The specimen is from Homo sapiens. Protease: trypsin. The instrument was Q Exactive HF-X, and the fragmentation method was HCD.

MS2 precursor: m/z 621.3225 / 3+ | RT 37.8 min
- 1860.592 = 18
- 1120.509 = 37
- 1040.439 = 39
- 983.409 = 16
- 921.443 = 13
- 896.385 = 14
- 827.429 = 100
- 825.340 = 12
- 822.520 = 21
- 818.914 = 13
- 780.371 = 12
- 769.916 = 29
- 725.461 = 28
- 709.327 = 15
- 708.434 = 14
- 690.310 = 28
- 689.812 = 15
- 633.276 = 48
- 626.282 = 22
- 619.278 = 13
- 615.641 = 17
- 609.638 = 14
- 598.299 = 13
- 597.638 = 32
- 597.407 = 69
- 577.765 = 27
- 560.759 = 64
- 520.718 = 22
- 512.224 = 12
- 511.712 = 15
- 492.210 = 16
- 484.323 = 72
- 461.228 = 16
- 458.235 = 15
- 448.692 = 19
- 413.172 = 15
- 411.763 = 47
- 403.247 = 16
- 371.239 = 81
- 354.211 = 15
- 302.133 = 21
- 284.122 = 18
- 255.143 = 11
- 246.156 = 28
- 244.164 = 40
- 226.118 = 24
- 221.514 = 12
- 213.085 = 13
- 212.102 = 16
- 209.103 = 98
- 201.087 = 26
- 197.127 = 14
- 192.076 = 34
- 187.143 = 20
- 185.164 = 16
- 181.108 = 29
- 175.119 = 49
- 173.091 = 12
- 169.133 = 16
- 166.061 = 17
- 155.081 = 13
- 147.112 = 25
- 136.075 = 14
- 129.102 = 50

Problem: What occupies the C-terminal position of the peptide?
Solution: It is arginine (R).

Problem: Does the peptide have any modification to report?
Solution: Nope.

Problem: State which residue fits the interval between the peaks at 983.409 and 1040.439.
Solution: The match is glycine (G): gap 57.030, residue mass 57.021.

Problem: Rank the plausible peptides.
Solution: AHDERSEASGPQLLPVR
Confidence in the match: confident, 99%

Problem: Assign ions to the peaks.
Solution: int. GP at 155.081, int. PV-CO at 169.133, int. EA-CO at 173.091, y1 at 175.119, a2 at 181.108, int. PV at 197.127, int. EA at 201.087, b2 at 209.103, int. PQ at 226.118, y3-NH3 at 354.211, y3 at 371.239, y7-NH3 2+ at 403.247, y7 2+ at 411.763, b7 2+ at 413.172, b8 2+ at 448.692, y4 at 484.323, b9 2+ at 492.210, b10-H2O 2+ at 511.712, b10 2+ at 520.718, y5 at 597.407, y16 3+ at 597.638, prec-NH3 3+ at 615.641, b12 2+ at 633.276, b13 2+ at 689.812, y6-NH3 at 708.434, y6 at 725.461, y14 2+ at 769.916, y15-NH3 2+ at 818.914, y7 at 822.520, b7 at 825.340, y15 2+ at 827.429, b8 at 896.385, b9 at 983.409, b10 at 1040.439